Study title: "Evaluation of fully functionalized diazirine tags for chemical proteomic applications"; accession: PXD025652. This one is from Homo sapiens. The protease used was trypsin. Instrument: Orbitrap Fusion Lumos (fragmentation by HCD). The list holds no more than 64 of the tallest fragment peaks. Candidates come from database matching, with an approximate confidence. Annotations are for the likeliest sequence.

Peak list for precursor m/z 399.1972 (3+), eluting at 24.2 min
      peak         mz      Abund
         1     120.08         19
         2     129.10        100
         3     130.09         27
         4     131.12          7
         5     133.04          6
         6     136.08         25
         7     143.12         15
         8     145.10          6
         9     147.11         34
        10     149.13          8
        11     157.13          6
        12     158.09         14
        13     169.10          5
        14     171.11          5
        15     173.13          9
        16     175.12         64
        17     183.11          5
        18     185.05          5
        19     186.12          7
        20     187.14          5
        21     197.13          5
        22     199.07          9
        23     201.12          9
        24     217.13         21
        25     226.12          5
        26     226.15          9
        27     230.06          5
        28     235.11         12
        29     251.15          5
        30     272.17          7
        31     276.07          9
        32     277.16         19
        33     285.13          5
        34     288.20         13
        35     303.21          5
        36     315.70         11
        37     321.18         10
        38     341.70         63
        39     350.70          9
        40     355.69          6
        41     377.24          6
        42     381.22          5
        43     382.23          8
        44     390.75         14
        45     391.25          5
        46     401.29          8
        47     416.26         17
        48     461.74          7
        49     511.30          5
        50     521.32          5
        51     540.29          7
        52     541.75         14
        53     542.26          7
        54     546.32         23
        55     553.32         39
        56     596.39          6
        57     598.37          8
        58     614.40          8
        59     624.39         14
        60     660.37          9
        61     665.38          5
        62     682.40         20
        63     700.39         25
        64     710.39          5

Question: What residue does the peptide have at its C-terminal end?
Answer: K (lysine).

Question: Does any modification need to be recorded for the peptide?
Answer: Yes. The peptide carries the following: carbamidomethylation on C2.

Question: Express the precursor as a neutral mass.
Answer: 1194.570 Da, calculated as (m/z − 1.00728) × 3.

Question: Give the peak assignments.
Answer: {"imm(F)": 120.08, "y1-H2O+": 129.10, "y1-NH3+": 130.09, "imm(C(cam))": 133.04, "y1+": 147.11, "y3+": 321.18, "y8++": 461.74, "y9++": 541.75, "y5+": 546.32, "y6+": 660.37}

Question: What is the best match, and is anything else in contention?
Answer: {"LC(cam)DFNPKSSK": "99%"}

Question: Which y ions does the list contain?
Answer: y1, y3, y5, y6, y8 and y9.

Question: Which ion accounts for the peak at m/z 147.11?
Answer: Ion y1+ is the peak at m/z 147.11: the last residue (K), charge 1+.